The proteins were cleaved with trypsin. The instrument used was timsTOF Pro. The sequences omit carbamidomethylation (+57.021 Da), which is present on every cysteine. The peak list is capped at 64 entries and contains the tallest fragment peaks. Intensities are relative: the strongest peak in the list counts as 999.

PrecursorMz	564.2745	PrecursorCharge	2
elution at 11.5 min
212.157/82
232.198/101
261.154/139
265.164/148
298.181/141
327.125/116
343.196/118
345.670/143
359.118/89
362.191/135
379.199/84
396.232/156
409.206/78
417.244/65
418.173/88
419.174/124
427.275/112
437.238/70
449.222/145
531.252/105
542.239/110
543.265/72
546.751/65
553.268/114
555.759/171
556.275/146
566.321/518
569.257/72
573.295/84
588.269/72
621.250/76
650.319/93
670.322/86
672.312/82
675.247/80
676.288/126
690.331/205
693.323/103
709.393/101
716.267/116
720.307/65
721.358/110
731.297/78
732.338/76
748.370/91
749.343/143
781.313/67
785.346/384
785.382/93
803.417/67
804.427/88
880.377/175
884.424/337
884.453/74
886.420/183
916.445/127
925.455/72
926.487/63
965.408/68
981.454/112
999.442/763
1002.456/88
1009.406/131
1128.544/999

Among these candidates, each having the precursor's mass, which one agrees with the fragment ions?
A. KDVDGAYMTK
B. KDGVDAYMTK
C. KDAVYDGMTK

KDVDGAYMTK, labeled A.

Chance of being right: 0.99
Fragment annotation: 343.20 = b3+, 379.20 = y3+, 555.76 = prec-NH3++, 569.26 = b6-NH3+, 670.32 = y6+, 749.34 = b7+, 785.35 = y7+, 880.38 = b8+, 999.44 = y9+